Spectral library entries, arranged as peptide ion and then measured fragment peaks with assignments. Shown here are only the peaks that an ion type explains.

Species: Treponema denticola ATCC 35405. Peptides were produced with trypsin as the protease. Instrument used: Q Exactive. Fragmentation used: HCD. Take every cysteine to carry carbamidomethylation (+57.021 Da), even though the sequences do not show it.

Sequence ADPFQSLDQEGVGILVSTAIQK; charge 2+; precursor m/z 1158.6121
	120.081/17 F immonium
	129.102/12 y1-18
	130.086/5 y1-17
	147.113/9 y1
	198.088/5 internal QS-18
	213.088/5 internal DP
	216.098/11 internal QS
	217.134/67 internal PF-28
	242.114/13 internal STA-18
	242.150/13 internal IQ
	244.093/8 internal DQ
	245.129/60 internal PF
	257.161/26 y2-18
	258.145/41 y2-17
	260.124/12 internal STA
	275.172/34 y2
	276.135/15 internal FQ
	284.124/22 b3
	284.196/12 internal GIL
	315.130/9 internal QEG
	359.193/5 internal VSTA
	360.155/9 internal DPF
	373.186/100 internal PFQ
	383.266/6 internal VGIL
	388.256/26 y3
	403.198/11 a4
	431.193/11 b4
	444.210/11 internal QSLD
	459.293/25 y4
	460.221/23 internal PFQS
	488.214/8 internal DPFQ
	559.252/15 b5
	560.340/22 y5
	628.273/6 b6-18
	646.284/12 b6
	647.374/58 y6
	688.331/21 internal PFQSLD
	741.356/5 b7-18
	746.442/22 y7
	759.368/6 b7
	859.525/22 y8
	1029.632/27 y10
	1185.723/16 y12
	1314.766/6 y13
	1425.798/6 y14-17
	1557.851/8 y15
	1757.966/5 y17
Est. probability: 99%

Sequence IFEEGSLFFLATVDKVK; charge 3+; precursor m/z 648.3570
	120.081/100 F immonium
	129.102/21 y1-18
	130.086/4 y1-17
	147.113/5 y1
	173.093/3 internal AT
	173.129/8 internal SL-28
	201.124/5 internal SL
	231.097/3 internal EE-28
	233.165/39 a2
	240.134/5 internal GSL-18
	241.082/8 internal EE-18
	244.129/12 internal DK
	246.181/5 y2
	249.123/9 internal FE-28
	256.093/3 internal EGS-18
	258.146/2 internal GSL
	259.092/3 internal EE
	261.160/14 b2
	267.149/4 internal FF-28
	274.102/4 internal EGS
	277.119/10 internal FE
	295.145/5 internal FF
	316.116/2 internal EEG
	316.152/3 internal TVD
	343.198/5 internal VDK
	374.277/10 y3
	387.189/5 internal EGSL
	406.161/3 internal FEE
	408.230/4 internal LFF
	442.269/3 internal VDKV
	444.246/2 internal TVDK
	489.304/8 y4
	588.373/5 y5
	645.286/4 b6-18
	663.302/3 b6
	689.421/9 y6
	760.458/14 y7
	873.540/10 y8
	1020.609/10 y9
	1167.675/7 y10
Est. probability: 99%

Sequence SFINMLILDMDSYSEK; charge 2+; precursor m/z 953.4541
	120.081/40 F immonium
	129.102/27 y1-18
	130.086/13 y1-17
	136.076/23 Y immonium
	147.113/26 y1
	199.181/10 internal LI-28
	200.140/8 internal IN-28
	207.113/100 a2
	217.137/7 internal ML-28
	218.097/12 internal NM-28
	227.175/12 internal LI
	228.135/46 internal IN
	229.119/8 internal LD
	235.108/77 b2
	245.131/15 internal ML
	246.091/30 internal NM
	247.074/11 internal DM
	251.103/8 internal SY
	258.142/11 y2-18
	276.155/8 y2
	330.182/14 b3-18
	334.108/8 internal MDS
	342.203/9 internal ILD
	348.192/21 b3
	359.175/50 internal INM
	362.102/9 internal DMD
	363.188/49 y3
	375.203/10 internal FIN
	444.222/10 b4-18
	445.210/10 b4-17
	462.235/15 b4
	472.259/12 internal INML
	475.185/9 internal LDMD
	526.253/25 y4
	575.260/12 b5-18
	576.250/10 b5-17
	593.276/17 b5
	613.283/45 y5
	689.340/8 b6-17
	728.310/18 y6
	859.350/28 y7
	974.377/31 y8
	1087.462/39 y9
	1200.547/28 y10
	1313.627/15 y11
Est. probability: 99%